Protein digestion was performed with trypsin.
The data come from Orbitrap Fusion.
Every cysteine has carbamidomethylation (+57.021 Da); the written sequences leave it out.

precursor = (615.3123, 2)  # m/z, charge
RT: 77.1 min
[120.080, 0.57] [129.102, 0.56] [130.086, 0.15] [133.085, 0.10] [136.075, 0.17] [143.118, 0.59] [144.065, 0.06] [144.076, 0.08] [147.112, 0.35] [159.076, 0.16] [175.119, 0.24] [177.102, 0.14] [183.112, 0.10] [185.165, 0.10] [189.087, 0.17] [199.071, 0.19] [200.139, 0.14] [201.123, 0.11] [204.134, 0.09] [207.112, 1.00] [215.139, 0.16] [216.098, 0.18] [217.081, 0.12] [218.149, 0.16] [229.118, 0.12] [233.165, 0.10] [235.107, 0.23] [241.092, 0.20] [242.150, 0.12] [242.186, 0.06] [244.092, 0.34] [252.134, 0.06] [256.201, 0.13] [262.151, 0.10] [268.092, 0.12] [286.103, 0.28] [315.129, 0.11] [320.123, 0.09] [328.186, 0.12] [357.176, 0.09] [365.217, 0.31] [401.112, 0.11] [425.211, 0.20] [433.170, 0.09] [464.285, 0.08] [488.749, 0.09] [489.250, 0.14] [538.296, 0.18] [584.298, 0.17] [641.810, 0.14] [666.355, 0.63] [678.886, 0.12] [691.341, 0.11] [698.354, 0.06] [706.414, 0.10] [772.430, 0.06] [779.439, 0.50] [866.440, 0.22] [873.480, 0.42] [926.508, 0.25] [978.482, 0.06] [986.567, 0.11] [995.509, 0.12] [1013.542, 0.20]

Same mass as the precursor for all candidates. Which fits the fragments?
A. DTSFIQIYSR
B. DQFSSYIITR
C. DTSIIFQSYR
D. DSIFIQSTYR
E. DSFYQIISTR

A
Matched b and y ions: 9 for A, 2 for B, 5 for C, 1 for D and 1 for E.

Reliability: 0.99
Annotated peaks: 120.080 (F immonium); 136.075 (Y immonium); 175.119 (y1); 189.087 (a2); 199.071 (b2-H2O); 217.081 (b2); 262.151 (y2); 286.103 (b3-H2O); 425.211 (y3); 433.170 (b4-H2O); 538.296 (y4); 666.355 (y5); 779.439 (y6); 926.508 (y7); 1013.542 (y8)
Another precursor seems to contribute: SFQCELVFAK (2+), giving 147.112 (y1); 218.149 (y2); 235.107 (b2); 365.217 (y3); 464.285 (y4); 706.414 (y6); 866.440 (y7)